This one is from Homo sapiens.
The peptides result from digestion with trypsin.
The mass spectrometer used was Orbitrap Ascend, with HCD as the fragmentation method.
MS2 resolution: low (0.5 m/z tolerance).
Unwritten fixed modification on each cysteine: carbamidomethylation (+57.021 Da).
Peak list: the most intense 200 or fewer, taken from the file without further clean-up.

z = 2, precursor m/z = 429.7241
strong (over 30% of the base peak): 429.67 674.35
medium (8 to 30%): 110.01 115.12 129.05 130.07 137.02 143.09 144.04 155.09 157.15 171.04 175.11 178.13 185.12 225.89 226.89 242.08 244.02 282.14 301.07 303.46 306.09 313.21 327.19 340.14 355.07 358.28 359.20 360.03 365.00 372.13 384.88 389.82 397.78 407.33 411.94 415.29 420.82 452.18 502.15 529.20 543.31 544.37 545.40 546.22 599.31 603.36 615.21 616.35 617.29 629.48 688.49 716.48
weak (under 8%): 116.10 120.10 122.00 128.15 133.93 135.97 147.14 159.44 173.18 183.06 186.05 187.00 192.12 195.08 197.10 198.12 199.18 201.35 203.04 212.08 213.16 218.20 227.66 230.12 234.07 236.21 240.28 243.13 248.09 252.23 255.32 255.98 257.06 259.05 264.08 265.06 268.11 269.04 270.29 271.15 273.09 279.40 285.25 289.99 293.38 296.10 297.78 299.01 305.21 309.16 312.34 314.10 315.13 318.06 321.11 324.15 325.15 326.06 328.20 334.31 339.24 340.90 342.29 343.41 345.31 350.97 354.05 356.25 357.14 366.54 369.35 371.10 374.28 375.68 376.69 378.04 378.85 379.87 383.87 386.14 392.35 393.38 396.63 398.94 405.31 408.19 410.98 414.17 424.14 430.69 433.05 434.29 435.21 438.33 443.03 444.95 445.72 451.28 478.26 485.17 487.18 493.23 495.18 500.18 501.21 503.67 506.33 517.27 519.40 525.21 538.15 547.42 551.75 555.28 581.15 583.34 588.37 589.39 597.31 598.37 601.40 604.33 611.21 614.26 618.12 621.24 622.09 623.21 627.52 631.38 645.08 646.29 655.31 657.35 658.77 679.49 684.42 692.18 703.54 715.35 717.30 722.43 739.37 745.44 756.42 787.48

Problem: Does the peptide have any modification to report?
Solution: No reportable modification.

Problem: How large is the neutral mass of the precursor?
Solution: Mass (neutral) 857.434 Da, computed as (m/z − 1.00728) × 2.

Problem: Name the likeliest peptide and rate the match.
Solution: AAVAGENAR 0.95

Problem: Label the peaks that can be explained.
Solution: [(115.12, "a2"), (143.09, "b2"), (157.15, "y1-H2O"), (175.11, "y1"), (242.08, "b3"), (313.21, "b4"), (420.82, "parent-H2O²⁺"), (546.22, "y5"), (617.29, "y6"), (618.12, "y6+i"), (684.42, "b8"), (787.48, "y8")]

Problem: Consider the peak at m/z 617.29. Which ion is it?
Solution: The peak at m/z 617.29 is assigned to y6, which represents the last 6 residues (AGENAR), charge 1+.

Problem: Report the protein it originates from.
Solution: RNA-binding Raly-like protein (RALYL, Q86SE5), residues 70 to 78.